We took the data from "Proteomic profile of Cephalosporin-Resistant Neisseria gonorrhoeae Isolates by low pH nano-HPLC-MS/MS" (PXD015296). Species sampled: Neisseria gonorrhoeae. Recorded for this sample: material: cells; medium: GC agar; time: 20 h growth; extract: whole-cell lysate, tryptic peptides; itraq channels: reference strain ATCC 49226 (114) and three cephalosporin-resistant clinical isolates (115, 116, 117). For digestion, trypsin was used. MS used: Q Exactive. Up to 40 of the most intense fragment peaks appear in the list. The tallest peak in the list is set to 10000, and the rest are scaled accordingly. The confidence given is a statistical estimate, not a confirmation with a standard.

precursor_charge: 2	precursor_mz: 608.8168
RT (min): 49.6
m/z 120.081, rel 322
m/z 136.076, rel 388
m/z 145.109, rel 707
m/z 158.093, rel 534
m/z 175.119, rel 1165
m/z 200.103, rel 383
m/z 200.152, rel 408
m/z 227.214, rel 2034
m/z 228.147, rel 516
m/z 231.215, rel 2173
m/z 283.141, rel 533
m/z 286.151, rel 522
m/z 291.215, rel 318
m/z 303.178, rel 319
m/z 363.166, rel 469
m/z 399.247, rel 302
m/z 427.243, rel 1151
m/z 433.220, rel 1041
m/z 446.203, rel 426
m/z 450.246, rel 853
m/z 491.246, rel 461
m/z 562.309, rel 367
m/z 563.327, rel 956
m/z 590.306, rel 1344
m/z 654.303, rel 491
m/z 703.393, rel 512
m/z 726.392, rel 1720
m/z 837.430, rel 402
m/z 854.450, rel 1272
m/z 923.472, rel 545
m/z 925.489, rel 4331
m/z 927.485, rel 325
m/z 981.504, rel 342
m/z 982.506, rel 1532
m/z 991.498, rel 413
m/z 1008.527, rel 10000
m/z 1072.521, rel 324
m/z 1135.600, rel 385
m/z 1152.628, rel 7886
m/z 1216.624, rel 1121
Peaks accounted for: 175.119 is y1+ +R; 303.178 is y3+ +GA; 450.246 is y4+ +F; 563.327 is y5+ +I; 726.392 is y6+ +Y; 854.450 is y7+ +Q; 925.489 is y8+ +A; 654.303 is b4+; 158.093 is y1-NH3+; 228.147 is y2-H2O+; 286.151 is y3-NH3+; 433.220 is y4-NH3+; 837.430 is y7-NH3+; 427.243 is b3-CH4SO+; 590.306 is b4-CH4SO+; 703.393 is b5-CH4SO+; 1216.624 is precursor+; 363.166 is AQY internal; 120.081 is Imm-F; 136.076 is Imm-Y; 145.109 is whole tag
Candidate: (itraq4)-M(ox)AQYIFGAR
Conf.: secure
Formula: C52[13C]3H85N14[15N]O14S
Calculated monoisotopic mass: 1215.6192 Da
Precursor error: -0.1 ppm
Matched intensity: 41%
Backbone bonds with an ion: 7 of 8
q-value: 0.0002
From protein: Small ribosomal subunit protein uS2 (rpsB, Q5F5F3)
Neutral mass: 1215.619 Da
Order not fixed by the main ion series: G7-A8